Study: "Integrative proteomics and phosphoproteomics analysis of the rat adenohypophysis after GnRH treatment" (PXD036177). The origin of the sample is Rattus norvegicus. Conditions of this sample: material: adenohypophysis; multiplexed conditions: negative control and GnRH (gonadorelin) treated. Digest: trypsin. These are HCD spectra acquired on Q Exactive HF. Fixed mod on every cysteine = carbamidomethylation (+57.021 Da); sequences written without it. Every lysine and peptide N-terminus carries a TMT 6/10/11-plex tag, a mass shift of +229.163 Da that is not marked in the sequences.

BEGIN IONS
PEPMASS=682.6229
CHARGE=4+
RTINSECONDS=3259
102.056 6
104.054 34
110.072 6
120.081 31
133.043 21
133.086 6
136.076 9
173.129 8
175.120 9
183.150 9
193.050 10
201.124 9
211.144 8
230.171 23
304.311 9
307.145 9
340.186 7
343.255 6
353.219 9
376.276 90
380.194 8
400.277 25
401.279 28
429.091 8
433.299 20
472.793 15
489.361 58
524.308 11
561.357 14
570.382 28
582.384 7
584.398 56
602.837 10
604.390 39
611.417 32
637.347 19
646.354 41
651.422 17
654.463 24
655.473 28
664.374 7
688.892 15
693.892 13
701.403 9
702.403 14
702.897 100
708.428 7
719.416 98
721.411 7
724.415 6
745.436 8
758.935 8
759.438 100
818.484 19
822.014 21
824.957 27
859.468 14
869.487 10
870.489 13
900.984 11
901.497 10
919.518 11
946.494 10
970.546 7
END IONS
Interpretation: EKIDMESLLMCTVDDLK
Chance of being right: 99%
Lower-ranked matches: nothing close
Elemental formula: C109[13C]12H206N23[15N]3O37S3
Monoisotopic mass: 2726.4513 Da
Error: +4.1 ppm
Share of listed intensity explained: 55%
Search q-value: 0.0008
Protein: SEC23-interacting protein (Sec23ip, A6IA18)
Residues: 665-681
Protein's organism: Rattus norvegicus
Precursor neutral mass: 2726.462 Da
Residues whose order the peaks leave open: E1-D4, M5-E6, C11-T12
Peak assignments: 702.897 b8²⁺ | 759.438 b9²⁺ | 719.416 y4 | 376.276 y1 | 489.361 y2 | 646.354 b7²⁺ | 604.390 y3 | 104.054 immonium M | 824.957 b10²⁺ | 230.171 cleaved tag | 133.043 immonium C(cam) | 818.484 y5 | 637.347 b7-H2O²⁺ | 472.793 b4²⁺ | 693.892 b8-H2O²⁺ | 946.494 b12-H2O²⁺ | 602.837 b6²⁺ | 701.403 y4-H2O | 201.124 internal SL | 173.129 internal SL-CO | 102.056 immonium E